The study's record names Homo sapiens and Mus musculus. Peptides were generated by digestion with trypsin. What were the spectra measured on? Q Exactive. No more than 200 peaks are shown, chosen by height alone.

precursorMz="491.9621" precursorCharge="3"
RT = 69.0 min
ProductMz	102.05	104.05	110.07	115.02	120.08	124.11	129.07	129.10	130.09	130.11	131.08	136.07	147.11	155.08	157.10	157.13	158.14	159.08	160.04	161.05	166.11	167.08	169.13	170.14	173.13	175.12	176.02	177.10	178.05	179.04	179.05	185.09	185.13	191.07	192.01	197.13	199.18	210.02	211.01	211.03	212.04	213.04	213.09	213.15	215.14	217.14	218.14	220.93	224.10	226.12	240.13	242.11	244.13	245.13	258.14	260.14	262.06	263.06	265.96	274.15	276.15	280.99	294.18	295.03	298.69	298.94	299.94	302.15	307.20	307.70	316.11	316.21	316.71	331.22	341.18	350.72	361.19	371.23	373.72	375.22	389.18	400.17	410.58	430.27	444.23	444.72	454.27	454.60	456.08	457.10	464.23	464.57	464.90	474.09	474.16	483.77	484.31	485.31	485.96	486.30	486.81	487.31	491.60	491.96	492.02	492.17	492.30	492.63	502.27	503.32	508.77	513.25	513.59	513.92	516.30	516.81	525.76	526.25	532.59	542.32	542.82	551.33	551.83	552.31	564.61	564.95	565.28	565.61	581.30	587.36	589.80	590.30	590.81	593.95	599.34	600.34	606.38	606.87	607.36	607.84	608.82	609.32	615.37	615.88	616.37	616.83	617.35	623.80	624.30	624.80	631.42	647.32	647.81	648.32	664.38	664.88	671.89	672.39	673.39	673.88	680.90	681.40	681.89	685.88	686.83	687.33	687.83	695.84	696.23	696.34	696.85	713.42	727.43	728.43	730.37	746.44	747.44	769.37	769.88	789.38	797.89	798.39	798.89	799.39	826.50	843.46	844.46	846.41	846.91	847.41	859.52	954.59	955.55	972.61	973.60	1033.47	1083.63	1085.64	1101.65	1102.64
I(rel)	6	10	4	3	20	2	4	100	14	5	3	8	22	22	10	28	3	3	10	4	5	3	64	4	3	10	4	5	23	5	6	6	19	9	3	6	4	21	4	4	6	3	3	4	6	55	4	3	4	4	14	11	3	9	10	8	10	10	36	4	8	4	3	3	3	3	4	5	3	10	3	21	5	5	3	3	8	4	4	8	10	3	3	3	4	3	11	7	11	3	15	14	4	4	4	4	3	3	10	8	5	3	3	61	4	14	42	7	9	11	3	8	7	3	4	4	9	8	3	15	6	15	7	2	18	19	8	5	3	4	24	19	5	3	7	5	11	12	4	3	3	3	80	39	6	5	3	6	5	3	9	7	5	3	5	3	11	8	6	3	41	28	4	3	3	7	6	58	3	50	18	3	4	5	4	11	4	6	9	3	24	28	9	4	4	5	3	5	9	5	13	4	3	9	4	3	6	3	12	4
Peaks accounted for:
147.11,y1 +K
276.15,y2 +E
375.22,y3 +V
503.32,y4 +K
631.42,y5 +K
316.21,y5 2+
746.44,y6 +D
373.72,y6 2+
859.52,y7 +L
430.27,y7 2+
972.61,y8 +I
486.81,y8 2+
1101.65,y9 +E
551.33,y9 2+
615.37,y10 2+ +K
410.58,y10 3+
680.90,y11 2+ +M
454.27,y11 3+
245.13,b2 +LM
502.27,b4 +KE
728.43,b6 +IL
843.46,b7 +D
664.38,b11 2+
129.10,y1-H2O
130.09,y1-NH3
258.14,y2-H2O
485.31,y4-H2O
307.20,y5-H2O 2+
307.70,y5-NH3 2+
954.59,y8-H2O
1083.63,y9-H2O
542.32,y9-H2O 2+
606.38,y10-H2O 2+
606.87,y10-NH3 2+
671.89,y11-H2O 2+
217.14,a2
485.96,precursor-H2O 3+
491.96,precursor 3+
371.23,internal-KEI
389.18,internal-MKE
484.31,internal-KEIL
102.05,immonium E
104.05,immonium M
130.11,y1-H2O isotope
218.14,a2 isotope
316.71,y5 2+ isotope
454.60,y11 3+ isotope
487.31,y8 2+ isotope
492.30,precursor 3+ isotope
492.63,precursor 3+ 2nd isotope
542.82,y9-H2O 2+ isotope
551.83,y9 2+ isotope
615.88,y10 2+ isotope
616.37,y10 2+ 2nd isotope
664.88,b11 2+ isotope
672.39,y11-H2O 2+ isotope
681.40,y11 2+ isotope
681.89,y11 2+ 2nd isotope
747.44,y6 isotope
844.46,b7 isotope
Rank 1: LMKEILDKKVEK
Est. probability: 0.99
Other possibilities: -
PTMs: none
Intensity explained: 44%
Backbone bonds with an ion: 11 of 11
Neutral mass: 1472.864 Da
Residues the ladder does not order: none